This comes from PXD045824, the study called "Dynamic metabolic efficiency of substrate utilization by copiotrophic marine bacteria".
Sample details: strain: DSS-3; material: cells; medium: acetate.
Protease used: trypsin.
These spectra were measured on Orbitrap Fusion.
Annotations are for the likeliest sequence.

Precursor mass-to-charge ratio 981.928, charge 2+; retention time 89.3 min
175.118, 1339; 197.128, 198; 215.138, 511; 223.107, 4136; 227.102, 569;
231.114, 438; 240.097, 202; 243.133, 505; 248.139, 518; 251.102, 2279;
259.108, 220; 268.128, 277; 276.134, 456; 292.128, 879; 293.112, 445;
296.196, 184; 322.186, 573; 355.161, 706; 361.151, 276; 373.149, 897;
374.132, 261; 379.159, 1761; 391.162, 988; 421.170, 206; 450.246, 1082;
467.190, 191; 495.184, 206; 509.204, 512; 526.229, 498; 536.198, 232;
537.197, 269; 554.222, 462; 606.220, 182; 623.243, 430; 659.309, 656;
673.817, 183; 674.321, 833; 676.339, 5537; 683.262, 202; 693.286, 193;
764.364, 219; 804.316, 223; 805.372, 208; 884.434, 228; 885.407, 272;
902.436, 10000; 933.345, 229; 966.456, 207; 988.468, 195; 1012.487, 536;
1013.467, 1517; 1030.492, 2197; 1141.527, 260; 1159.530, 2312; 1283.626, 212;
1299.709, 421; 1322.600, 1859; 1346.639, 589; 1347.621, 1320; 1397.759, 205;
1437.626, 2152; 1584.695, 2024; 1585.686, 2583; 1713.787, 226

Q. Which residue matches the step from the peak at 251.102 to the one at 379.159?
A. The difference is 128.057, which corresponds to glutamine (Q), residue mass 128.059.

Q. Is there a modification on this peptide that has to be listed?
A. No, none to report.

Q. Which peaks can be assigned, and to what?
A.
ion	m/z
y1	175.118
a2	223.107
internal PE	227.102
internal QF-CO	248.139
b2	251.102
internal QF	276.134
internal YQ	292.128
internal YE	293.112
y2	322.186
internal EQP	355.161
b3-H2O	361.151
b3	379.159
internal QFD	391.162
internal YEQ	421.170
y3	450.246
b4-NH3	509.204
b4	526.229
internal DYEQ	536.198
internal YQFD	554.222
b5-H2O	623.243
y5-NH3	659.309
y5	676.339
b6	804.316
y6	805.372
y7-H2O	884.434
y7-NH3	885.407
y7	902.436
y8-H2O	1012.487
y8-NH3	1013.467
y8	1030.492
y9-H2O	1141.527
y9	1159.530
y10	1322.600
y11	1437.626
y12	1584.695
y12 isotope	1585.686

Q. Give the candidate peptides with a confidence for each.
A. SYQFDYEQPEPEQFR, 99%

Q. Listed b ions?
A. b2, b3, b4 and b6.

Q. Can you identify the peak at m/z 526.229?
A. m/z 526.229 represents b4, namely the first 4 residues (SYQF), charge 1+.